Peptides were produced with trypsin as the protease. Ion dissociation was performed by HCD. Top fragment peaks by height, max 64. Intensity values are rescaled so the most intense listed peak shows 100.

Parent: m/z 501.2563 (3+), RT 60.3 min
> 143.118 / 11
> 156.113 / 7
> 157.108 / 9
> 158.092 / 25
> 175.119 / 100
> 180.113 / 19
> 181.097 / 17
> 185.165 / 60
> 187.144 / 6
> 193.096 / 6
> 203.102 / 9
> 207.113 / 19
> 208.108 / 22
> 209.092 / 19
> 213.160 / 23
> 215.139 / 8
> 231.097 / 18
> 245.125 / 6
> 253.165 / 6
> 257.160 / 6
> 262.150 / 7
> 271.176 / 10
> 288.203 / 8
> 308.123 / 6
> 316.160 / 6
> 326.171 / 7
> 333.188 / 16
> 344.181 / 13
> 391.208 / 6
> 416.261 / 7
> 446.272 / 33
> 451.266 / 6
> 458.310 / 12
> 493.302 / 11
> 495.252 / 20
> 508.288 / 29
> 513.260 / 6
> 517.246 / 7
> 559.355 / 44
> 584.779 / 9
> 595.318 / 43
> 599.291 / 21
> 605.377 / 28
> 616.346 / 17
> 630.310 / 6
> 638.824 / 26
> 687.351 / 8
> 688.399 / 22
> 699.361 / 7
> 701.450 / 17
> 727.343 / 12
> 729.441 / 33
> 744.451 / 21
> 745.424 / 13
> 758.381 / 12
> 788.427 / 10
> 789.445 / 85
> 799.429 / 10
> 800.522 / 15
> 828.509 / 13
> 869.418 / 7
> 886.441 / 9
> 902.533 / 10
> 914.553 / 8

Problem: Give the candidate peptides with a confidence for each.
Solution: QPSFRQYSGYLR
Chance of being right: 99%
Close rivals: n/a

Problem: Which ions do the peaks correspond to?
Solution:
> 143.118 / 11 ?
> 156.113 / 7 ?
> 157.108 / 9 y1-H2O
> 158.092 / 25 y1-NH3
> 175.119 / 100 y1
> 180.113 / 19 ?
> 181.097 / 17 ?
> 185.165 / 60 ?
> 187.144 / 6 ?
> 193.096 / 6 ?
> 203.102 / 9 ?
> 207.113 / 19 ?
> 208.108 / 22 b2-H2O
> 209.092 / 19 b2-NH3
> 213.160 / 23 ?
> 215.139 / 8 ?
> 231.097 / 18 ?
> 245.125 / 6 ?
> 253.165 / 6 ?
> 257.160 / 6 ?
> 262.150 / 7 ?
> 271.176 / 10 y2-NH3
> 288.203 / 8 y2
> 308.123 / 6 int(YSG)
> 316.160 / 6 ?
> 326.171 / 7 ?
> 333.188 / 16 ?
> 344.181 / 13 ?
> 391.208 / 6 int(SFR)
> 416.261 / 7 ?
> 446.272 / 33 ?
> 451.266 / 6 y3
> 458.310 / 12 ?
> 493.302 / 11 ?
> 495.252 / 20 precursor-H2O+++
> 508.288 / 29 y4
> 513.260 / 6 y8-NH3++
> 517.246 / 7 b9-H2O++
> 559.355 / 44 ?
> 584.779 / 9 ?
> 595.318 / 43 y5
> 599.291 / 21 b5-NH3
> 605.377 / 28 ?
> 616.346 / 17 ?
> 630.310 / 6 y10-NH3++
> 638.824 / 26 y10++
> 687.351 / 8 y11++
> 688.399 / 22 ?
> 699.361 / 7 ?
> 701.450 / 17 ?
> 727.343 / 12 ?
> 729.441 / 33 ?
> 744.451 / 21 ?
> 745.424 / 13 ?
> 758.381 / 12 y6
> 788.427 / 10 ?
> 789.445 / 85 ?
> 799.429 / 10 ?
> 800.522 / 15 ?
> 828.509 / 13 ?
> 869.418 / 7 y7-NH3
> 886.441 / 9 y7
> 902.533 / 10 ?
> 914.553 / 8 ?
Apparently also in the isolation window: VLTEIIASR (2+, m/z 501.30): 213.160: b2, 262.150: y2, 333.188: y3, 446.272: y4, 559.355: y5, 688.399: y6, 789.445: y7, 902.533: y8